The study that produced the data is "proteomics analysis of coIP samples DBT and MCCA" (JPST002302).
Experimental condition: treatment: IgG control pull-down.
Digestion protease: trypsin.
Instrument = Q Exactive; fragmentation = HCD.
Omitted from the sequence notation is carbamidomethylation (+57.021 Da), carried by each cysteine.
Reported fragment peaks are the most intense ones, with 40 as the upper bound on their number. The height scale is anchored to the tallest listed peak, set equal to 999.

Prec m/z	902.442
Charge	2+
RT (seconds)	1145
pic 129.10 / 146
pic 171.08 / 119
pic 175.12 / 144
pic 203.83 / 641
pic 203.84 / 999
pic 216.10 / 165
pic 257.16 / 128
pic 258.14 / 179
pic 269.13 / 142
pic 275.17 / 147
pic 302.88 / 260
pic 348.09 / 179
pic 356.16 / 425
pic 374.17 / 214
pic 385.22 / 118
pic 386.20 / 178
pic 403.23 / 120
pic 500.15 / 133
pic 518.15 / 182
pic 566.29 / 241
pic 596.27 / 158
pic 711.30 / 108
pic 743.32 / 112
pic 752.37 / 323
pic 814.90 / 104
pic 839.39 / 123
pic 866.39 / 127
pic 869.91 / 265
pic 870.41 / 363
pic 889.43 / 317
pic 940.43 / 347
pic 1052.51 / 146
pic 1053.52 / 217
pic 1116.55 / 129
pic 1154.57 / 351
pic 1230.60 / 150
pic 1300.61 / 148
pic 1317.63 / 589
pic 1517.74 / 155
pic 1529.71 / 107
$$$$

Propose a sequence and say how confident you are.
ASQSISNNLHWYQQK
Chance of being right: 99%

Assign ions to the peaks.
129.10 y1-H2O | 216.10 internal SQ | 257.16 y2-H2O | 258.14 y2-NH3 | 269.13 b3-H2O | 275.17 y2 | 356.16 b4-H2O | 374.17 b4 | 385.22 y3-H2O | 386.20 y3-NH3 | 403.23 y3 | 566.29 y4 | 752.37 y5 | 814.90 y13-NH3++ | 889.43 y6 | 1052.51 b10 | 1116.55 y8 | 1230.60 y9 | 1300.61 y10-NH3 | 1317.63 y10 | 1517.74 y12 | 1529.71 b13

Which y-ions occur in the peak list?
y2, y3, y4, y5, y6, y8, y9, y10 and y12.

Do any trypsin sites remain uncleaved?
The peptide contains none.

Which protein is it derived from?
Immunoglobulin kappa chain variable 5-43 (Igkv5-43, A0A0B4J1J2), residues 45 to 59.

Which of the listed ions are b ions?
b4, b10 and b13.